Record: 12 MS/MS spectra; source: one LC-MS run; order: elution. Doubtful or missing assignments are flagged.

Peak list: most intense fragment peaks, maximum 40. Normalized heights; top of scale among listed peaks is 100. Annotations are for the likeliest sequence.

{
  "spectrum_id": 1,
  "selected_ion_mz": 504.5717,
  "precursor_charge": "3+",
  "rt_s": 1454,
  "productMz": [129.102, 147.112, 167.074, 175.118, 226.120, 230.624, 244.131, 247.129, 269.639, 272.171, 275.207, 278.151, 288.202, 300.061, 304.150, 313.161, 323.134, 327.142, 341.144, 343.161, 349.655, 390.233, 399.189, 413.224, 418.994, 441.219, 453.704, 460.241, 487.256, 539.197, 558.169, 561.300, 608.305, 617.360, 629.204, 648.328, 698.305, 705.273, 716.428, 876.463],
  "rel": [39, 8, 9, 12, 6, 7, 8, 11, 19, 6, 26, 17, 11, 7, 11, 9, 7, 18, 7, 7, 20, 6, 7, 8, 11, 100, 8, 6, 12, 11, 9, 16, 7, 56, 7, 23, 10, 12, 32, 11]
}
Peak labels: 147.112: y1 +K | 275.207: y2 +K | 390.233: y3 +D | 617.360: y5 +LN | 716.428: y6 +V | 876.463: y7 +C[+57.0215] | 487.256: y8²⁺ +P | 539.197: b4 | 129.102: y1-H2O | 244.131: y4-NH3²⁺ | 313.161: b3-H3PO4 | 441.219: b4-H3PO4 | 269.639: b5-H3PO4²⁺ | 698.305: b6-H3PO4 | 349.655: b6-H3PO4²⁺ | 399.189: b7-H3PO4²⁺ | 226.120: int. QP | 343.161: int. LND
Candidate: S[+79.9663]RSQPC[+57.0215]VLNDKK
Est. probability: 65%
Also possible: SRS[+79.9663]QPC[+57.0215]VLNDKK [35%]
Protein's organism: Homo sapiens; Observed mass: 1510.693 Da

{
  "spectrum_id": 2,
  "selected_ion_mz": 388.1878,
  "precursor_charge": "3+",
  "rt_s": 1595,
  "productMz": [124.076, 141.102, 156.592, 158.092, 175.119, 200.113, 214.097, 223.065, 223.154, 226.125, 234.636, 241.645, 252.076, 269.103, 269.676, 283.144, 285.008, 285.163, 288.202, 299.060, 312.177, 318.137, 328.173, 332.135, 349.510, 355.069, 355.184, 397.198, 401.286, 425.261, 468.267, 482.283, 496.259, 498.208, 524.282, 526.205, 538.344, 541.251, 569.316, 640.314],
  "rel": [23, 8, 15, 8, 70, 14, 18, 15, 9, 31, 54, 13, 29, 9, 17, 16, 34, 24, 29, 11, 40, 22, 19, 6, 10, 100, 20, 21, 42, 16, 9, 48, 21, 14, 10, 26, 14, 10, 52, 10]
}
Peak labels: 175.119: y1 +R | 312.177: y2 +H | 156.592: y2²⁺ | 285.163: y4²⁺ +TR | 158.092: y1-NH3
Candidate: SGKS[+79.9663]GPTRHR
Est. probability: 25%
Also possible: S[+79.9663]GKSGPTRHR [15%]
Observed mass: 1161.542 Da

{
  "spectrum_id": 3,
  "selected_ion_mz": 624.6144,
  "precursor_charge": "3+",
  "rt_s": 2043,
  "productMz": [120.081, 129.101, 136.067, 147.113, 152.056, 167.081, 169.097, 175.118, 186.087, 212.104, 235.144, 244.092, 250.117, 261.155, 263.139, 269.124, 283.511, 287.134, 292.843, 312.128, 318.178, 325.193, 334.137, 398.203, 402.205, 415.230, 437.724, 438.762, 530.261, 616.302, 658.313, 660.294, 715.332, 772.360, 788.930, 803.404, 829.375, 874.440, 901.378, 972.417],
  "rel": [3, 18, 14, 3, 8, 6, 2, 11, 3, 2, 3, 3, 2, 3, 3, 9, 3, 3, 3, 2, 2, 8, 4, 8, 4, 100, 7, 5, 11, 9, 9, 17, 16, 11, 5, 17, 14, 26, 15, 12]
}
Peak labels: 147.113: y1 +K | 261.155: y2 +N | 318.178: y3 +G | 415.230: y4 +P | 530.261: y5 +D | 658.313: y7 +GA | 715.332: y8 +G | 772.360: y9 +G | 829.375: y10 +G | 901.378: b9 | 972.417: b10 +A | 129.101: y1-H2O | 398.203: y4-NH3 | 803.404: b9-H3PO4 | 402.205: b9-H3PO4²⁺ | 874.440: b10-H3PO4 | 437.724: b10-H3PO4²⁺ | 186.087: int. GGA | 244.092: int. GAD | 269.124: int. PGN
Candidate: KSYLS[+79.9663]GGAGAAGGGGADPGNK
Est. probability: 60%
Also possible: KS[+79.9663]YLSGGAGAAGGGGADPGNK [40%]
Protein's organism: Homo sapiens; Observed mass: 1870.821 Da

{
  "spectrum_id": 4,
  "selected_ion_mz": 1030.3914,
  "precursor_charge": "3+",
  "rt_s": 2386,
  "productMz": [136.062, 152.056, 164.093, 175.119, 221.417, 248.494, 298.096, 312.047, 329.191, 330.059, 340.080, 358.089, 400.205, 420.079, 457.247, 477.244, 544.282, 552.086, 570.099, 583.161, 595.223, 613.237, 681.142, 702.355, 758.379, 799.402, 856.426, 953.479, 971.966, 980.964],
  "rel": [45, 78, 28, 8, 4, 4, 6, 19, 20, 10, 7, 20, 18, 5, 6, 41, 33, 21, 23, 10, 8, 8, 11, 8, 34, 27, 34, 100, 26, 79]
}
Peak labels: 175.119: y1 +R | 329.191: y3 +GP | 457.247: y4 +Q | 544.282: y5 +S | 702.355: y7 +SA | 799.402: y8 +P | 400.205: y8²⁺ | 856.426: y9 +G | 953.479: y10 +P | 477.244: y10²⁺ | 298.096: b2 +HC[+57.0215] | 613.237: b5 +DSI | 595.223: b5-H2O
Candidate: HC[+57.0215]DSINSDFGSESGGC[+57.0215]GDSS[+79.9663]PGPSASQGPR
Est. probability: 30%
Also possible: HC[+57.0215]DSINS[+79.9663]DFGSESGGC[+57.0215]GDSSPGPSASQGPR [20%]; HC[+57.0215]DSINSDFGS[+79.9663]ESGGC[+57.0215]GDSSPGPSASQGPR [15%]; HC[+57.0215]DSINSDFGSESGGC[+57.0215]GDS[+79.9663]SPGPSASQGPR [10%]
Observed mass: 3088.152 Da

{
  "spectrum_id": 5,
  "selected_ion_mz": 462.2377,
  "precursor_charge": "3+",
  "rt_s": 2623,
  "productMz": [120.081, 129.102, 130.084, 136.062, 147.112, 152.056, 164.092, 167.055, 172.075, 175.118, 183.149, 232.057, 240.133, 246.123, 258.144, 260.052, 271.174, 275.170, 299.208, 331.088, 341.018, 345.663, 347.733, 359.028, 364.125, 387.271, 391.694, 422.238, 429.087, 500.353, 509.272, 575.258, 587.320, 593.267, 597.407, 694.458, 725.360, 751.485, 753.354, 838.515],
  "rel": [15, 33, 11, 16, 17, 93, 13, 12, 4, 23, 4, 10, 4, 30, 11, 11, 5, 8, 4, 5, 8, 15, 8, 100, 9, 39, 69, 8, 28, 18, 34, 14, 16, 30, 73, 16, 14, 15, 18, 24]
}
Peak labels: 175.118: y1 +R | 387.271: y3 +VI | 500.353: y4 +I | 597.407: y5 +P | 299.208: y5²⁺ | 694.458: y6 +P | 347.733: y6²⁺ | 751.485: y7 +G | 838.515: y8 +S | 271.174: y2-NH3 | 587.320: y11-H3PO4²⁺ | 593.267: b6-H3PO4 | 345.663: b7-H3PO4²⁺
Candidate: LS[+79.9663]EHSGPPIVIR
Est. probability: 95%
Also possible: none in contention
Modified residues: phosphorylation on S2; Elemental formula: C58H98N17O20P; Precursor mass error: +0.1 ppm; Protein's organism: Homo sapiens; Observed mass: 1383.691 Da

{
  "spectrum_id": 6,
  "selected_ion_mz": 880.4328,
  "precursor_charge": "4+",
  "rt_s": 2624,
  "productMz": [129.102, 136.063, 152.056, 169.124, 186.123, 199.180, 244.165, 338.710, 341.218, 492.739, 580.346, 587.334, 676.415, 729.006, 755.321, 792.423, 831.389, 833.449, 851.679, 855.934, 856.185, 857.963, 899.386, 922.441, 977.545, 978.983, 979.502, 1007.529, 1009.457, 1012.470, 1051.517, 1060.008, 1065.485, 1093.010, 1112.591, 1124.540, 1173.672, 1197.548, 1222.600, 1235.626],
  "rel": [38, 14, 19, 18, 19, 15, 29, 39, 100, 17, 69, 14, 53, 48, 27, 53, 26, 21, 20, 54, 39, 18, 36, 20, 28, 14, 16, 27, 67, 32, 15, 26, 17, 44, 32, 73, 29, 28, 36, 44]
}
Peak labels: 244.165: y2 +PK | 341.218: y3 +P | 580.346: y6 +PAA | 792.423: y8 +PD | 977.545: y10 +GK | 1173.672: y12 +PV | 587.334: y12²⁺ | 857.963: y16²⁺ | 1007.529: y19²⁺ +GNQ | 1112.591: y21²⁺ +PI | 129.102: y1-H2O | 755.321: b7-H3PO4 | 899.386: b9-H3PO4 | 1012.470: b10-H3PO4 | 1197.548: b12-H3PO4 | 922.441: b18-H3PO4²⁺ | 978.983: b19-H3PO4²⁺ | 1124.540: b21-H3PO4²⁺ | 1222.600: b23-H3PO4²⁺ | 855.934: parent-H3PO4⁴⁺ | 186.123: int. GK | 856.185: parent-H3PO4⁴⁺ isotope
Candidate: GS[+79.9663]IDREDGSLQGPIGNQHIYQPVGKPDPAAPPK
Est. probability: 75%
Also possible: GSIDREDGS[+79.9663]LQGPIGNQHIYQPVGKPDPAAPPK [15%]
Protein's organism: Homo sapiens; Observed mass: 3517.702 Da

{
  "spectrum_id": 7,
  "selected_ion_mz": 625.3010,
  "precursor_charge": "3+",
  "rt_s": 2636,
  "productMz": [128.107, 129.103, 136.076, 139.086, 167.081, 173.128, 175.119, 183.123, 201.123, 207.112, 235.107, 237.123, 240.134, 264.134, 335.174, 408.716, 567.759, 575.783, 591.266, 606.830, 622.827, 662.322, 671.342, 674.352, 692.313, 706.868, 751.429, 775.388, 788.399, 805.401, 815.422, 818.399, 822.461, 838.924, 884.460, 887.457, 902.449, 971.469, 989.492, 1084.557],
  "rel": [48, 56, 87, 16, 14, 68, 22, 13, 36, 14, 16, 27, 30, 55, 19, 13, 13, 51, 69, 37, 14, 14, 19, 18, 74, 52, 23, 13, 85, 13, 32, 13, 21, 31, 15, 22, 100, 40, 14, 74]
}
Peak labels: 175.119: y1 +R | 591.266: y5 | 692.313: y6 +T | 805.401: y7 +L | 902.449: y8 +P | 201.123: b2 +VT | 971.469: y9-H3PO4 | 1084.557: y10-H3PO4 | 606.830: y11-H3PO4²⁺ | 706.868: y13-H3PO4²⁺ | 788.399: y14-H3PO4²⁺ | 838.924: y15-H3PO4²⁺ | 674.352: b6-H2O | 173.128: a2 | 207.112: int. YA-CO | 235.107: int. YA | 136.076: imm Y
Candidate: VTYAEKLS[+79.9663]PLTGQAC[+57.0215]R
Est. probability: 99%
Also possible: none in contention
Modified residues: phosphorylation on S8 and carbamidomethylation on C15; Elemental formula: C77H129N22O28PS; Precursor mass error: +0.4 ppm; Protein's organism: Homo sapiens; Observed mass: 1872.881 Da

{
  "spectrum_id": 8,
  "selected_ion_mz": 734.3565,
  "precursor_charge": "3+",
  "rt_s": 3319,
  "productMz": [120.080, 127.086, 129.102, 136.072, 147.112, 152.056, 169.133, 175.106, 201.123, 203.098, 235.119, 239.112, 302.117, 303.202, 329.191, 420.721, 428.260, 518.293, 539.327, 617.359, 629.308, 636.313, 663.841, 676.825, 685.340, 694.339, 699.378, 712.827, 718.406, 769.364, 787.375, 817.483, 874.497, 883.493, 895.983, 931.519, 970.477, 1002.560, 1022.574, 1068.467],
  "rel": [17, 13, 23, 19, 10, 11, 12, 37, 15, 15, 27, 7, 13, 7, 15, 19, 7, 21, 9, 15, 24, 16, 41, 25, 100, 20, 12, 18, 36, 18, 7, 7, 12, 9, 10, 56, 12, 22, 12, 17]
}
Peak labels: 147.112: y1 +K | 303.202: y3 +GV | 518.293: y5 +TN | 617.359: y6 +V | 718.406: y7 +T | 817.483: y8 +V | 874.497: y9 +G | 931.519: y10 +G | 1002.560: y11 +A | 1068.467: b10 | 129.102: y1-H2O | 970.477: b10-H3PO4
Candidate: T[+79.9663]KSSDDLLAGMAGGVTVTNGVK
Est. probability: 40%
Also possible: TKS[+79.9663]SDDLLAGMAGGVTVTNGVK [30%]; TKSS[+79.9663]DDLLAGMAGGVTVTNGVK [25%]
Protein's organism: Homo sapiens; Observed mass: 2200.048 Da

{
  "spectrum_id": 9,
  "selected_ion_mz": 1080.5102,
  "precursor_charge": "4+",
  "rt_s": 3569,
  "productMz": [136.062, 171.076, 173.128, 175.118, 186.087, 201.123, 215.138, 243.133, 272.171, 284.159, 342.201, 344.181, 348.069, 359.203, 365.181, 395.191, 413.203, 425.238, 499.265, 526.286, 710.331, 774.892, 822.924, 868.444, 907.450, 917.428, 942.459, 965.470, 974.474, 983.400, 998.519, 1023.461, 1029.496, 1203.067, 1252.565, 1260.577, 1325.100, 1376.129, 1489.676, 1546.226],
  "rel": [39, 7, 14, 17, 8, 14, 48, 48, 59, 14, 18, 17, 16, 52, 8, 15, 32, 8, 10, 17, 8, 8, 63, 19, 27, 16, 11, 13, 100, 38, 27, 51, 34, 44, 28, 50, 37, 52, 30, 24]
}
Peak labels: 175.118: y1 +R | 359.203: y3 +PS | 917.428: y16²⁺ | 1023.461: y18²⁺ +PD | 1252.565: y22²⁺ | 243.133: b2 +IE | 344.181: b3 +T | 499.265: y5-H3PO4 | 942.459: y9-H3PO4 | 868.444: y16-H3PO4²⁺ | 974.474: y18-H3PO4²⁺ | 1376.129: y25-H3PO4²⁺ | 413.203: b4-H2O | 526.286: b5-H2O | 998.519: b10-H2O | 215.138: a2 | 173.128: int. SI-CO | 186.087: int. GQ | 201.123: int. SI | 342.201: int. IID
Candidate: IETSIGQSTVIIDLTEDSNEQPDSLVDHNKLNSEAS[+79.9663]PSR
Est. probability: 85%
Also possible: none in contention
Modified residues: phosphorylation on S36; Elemental formula: C176H289N50O74P; Precursor mass error: -0.2 ppm; Protein's organism: Homo sapiens; Observed mass: 4318.012 Da

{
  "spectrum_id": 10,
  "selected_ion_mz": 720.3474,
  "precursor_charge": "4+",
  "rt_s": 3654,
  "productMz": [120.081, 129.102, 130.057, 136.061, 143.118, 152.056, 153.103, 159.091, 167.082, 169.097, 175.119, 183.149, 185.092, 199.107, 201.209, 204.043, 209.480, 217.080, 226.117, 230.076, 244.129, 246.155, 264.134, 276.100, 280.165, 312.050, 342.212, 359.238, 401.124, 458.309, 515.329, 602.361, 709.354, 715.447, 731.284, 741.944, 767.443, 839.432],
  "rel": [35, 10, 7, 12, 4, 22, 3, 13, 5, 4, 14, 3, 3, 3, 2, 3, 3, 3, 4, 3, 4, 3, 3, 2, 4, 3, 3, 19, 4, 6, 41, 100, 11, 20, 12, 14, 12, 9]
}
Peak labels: 175.119: y1 +R | 246.155: y2 +A | 359.238: y3 +I | 458.309: y4 +V | 515.329: y5 +G | 602.361: y6 +S | 715.447: y7 +I | 244.129: b2 +DK | 731.284: b6 | 342.212: y3-NH3 | 226.117: b2-H2O | 167.082: int. PS-H2O | 185.092: int. PS | 199.107: int. PT | 120.081: imm F | 159.091: imm W
Candidate: DKDDQEWES[+79.9663]PSPPKPTVFISGVIAR
Est. probability: 40%
Also possible: DKDDQEWESPS[+79.9663]PPKPTVFISGVIAR [40%]; DKDDQEWESPSPPKPT[+79.9663]VFISGVIAR [10%]
Protein's organism: Homo sapiens; Observed mass: 2877.360 Da

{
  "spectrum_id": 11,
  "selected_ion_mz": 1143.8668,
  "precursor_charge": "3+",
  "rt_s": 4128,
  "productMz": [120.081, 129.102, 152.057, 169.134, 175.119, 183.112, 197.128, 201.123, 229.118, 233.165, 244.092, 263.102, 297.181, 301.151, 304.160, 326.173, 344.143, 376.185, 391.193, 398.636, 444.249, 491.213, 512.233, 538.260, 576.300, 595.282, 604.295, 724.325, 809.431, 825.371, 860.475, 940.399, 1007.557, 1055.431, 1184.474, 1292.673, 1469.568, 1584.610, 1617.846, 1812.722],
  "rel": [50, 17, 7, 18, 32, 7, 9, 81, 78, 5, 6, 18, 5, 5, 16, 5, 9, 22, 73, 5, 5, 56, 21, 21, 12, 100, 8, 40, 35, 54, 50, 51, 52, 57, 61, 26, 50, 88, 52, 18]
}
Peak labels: 860.475: y8 | 1007.557: y9 +F | 1292.673: y12 +DAV | 1617.846: y15 +PVE | 809.431: y15²⁺ | 1812.722: b16 | 129.102: y1-H2O | 512.233: b10-H3PO4²⁺ | 301.151: int. SNV | 344.143: int. VED | 120.081: imm F
Candidate: KS[+79.9663]STGS[+79.9663]ISNVLFSTQDPVEDAVFGEATNLKK
Est. probability: 10%
Also possible: KS[+79.9663]STGSIS[+79.9663]NVLFSTQDPVEDAVFGEATNLKK [5%]; KSSTGS[+79.9663]IS[+79.9663]NVLFSTQDPVEDAVFGEATNLKK [5%]; KSS[+79.9663]TGS[+79.9663]ISNVLFSTQDPVEDAVFGEATNLKK [5%]
Observed mass: 3428.579 Da

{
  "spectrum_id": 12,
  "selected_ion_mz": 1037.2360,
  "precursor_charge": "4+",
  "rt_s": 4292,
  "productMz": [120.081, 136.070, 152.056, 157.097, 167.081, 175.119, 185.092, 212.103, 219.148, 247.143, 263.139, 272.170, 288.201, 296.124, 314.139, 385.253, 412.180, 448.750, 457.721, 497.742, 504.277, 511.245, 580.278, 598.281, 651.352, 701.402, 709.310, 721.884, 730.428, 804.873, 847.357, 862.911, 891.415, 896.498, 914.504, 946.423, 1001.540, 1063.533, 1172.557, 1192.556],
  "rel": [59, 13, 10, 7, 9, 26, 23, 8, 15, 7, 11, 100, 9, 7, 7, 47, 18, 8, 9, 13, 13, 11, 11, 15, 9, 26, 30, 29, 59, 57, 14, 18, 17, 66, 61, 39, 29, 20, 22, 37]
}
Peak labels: 175.119: y1 +R | 272.170: y2 +P | 385.253: y3 +I | 730.428: y6 +PTF | 914.504: y8 +PS | 1001.540: y9 +S | 891.415: y16²⁺ | 847.357: b8 | 946.423: b9 +V | 1192.556: b11 +FV | 896.498: y8-H2O | 448.750: y8-H2O²⁺ | 157.097: int. SP-CO | 167.081: int. SP-H2O | 185.092: int. SP | 212.103: int. NP | 219.148: int. VF-CO | 247.143: int. VF | 412.180: int. PDAQ | 598.281: int. PIGSQD | 120.081: imm F
Candidate: SSFNPDAQVFVPIGSQDSSLSNSPS[+79.9663]PSFGQSPSPTFIPR
Est. probability: 40%
Also possible: SSFNPDAQVFVPIGSQDSSLSNSPSPS[+79.9663]FGQSPSPTFIPR [25%]; SSFNPDAQVFVPIGSQDSSLSNSPSPSFGQSPS[+79.9663]PTFIPR [10%]
Observed mass: 4144.915 Da

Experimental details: Material from Homo sapiens was analysed. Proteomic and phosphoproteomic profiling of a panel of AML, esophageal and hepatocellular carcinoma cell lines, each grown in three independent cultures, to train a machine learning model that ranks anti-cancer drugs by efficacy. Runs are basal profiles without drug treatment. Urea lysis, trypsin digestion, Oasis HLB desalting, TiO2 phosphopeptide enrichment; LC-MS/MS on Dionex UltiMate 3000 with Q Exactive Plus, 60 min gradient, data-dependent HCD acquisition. Recorded for this sample: material: cancer cell line. The digesting enzyme was trypsin. Instrument = Q Exactive Plus.